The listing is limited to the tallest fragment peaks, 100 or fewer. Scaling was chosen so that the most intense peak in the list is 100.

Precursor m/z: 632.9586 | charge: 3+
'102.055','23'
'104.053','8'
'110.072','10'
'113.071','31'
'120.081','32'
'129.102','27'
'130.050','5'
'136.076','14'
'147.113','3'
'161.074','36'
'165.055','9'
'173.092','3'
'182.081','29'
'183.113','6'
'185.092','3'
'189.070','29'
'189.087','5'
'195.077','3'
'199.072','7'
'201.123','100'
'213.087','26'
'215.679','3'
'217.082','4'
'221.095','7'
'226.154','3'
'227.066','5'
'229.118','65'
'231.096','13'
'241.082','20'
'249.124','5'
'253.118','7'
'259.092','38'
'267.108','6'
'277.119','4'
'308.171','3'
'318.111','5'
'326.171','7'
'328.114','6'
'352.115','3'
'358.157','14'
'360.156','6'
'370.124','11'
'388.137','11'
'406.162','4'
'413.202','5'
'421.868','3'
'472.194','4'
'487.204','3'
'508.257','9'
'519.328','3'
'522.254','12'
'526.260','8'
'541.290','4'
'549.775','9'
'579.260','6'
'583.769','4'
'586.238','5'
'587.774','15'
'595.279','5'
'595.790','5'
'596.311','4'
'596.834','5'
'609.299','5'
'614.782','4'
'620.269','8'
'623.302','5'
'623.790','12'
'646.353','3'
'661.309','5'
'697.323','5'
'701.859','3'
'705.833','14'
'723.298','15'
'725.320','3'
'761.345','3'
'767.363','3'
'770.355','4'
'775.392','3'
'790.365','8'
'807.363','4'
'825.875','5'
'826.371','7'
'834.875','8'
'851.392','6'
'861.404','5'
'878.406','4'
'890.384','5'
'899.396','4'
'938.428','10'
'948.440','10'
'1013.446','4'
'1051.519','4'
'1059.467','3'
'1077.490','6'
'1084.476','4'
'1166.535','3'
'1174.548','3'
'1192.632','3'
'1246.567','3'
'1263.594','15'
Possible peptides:
#1 VEEEFPDLSKHNNHMA: very high
Precursor error: +3.6 ppm; Bonds covered: 14 of 15; Protein match: creatine kinase (C7ASM1); Location: 16-31; Observed mass: 1895.854 Da; Order not fixed by the main ion series: M15-A16
Assignments:
201.123: a2
229.118: b2
259.092: int EE
120.081: imm. F
213.087: int PD
102.055: imm. E
241.082: int EE-H2O
1263.594: y11
723.298: y6
705.833: y12 2+
358.157: b3
231.096: int EE-CO
623.790: y11-NH3 2+
370.124: int EEE-H2O
388.137: int EEE
938.428: y8
110.072: imm. H
834.875: y14 2+
104.053: imm. M
526.260: y9 2+
326.171: int PDL
826.371: y14-NH3 2+
221.095: y2
360.156: int FPD
851.392: y7
249.124: int EF-CO
586.238: y5
623.302: y11-H2O 2+
413.202: int PDLS
825.875: y14-H2O 2+
697.323: y12-NH3 2+
890.384: y15-H2O 2+
1051.519: y9
277.119: int EF
472.194: y4
770.355: b13 2+
899.396: y15 2+
583.769: y10 2+
406.162: int EEF
1174.548: b10
761.345: b13-H2O 2+
1166.535: y10
185.092: int PD-CO
1246.567: y11-NH3
487.204: b4

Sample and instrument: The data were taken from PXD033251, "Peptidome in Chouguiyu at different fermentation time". The sample was taken from Siniperca chuatsi. Experimental condition: material: fermented fish (Chouguiyu); treatment: spontaneous fermentation; time: 8 days fermentation; extract: peptide extract (0.01 M HCl, ethanol deproteinised). Which protease was used? None; the peptides were measured undigested. Data were collected with HCD fragmentation on Q Exactive HF.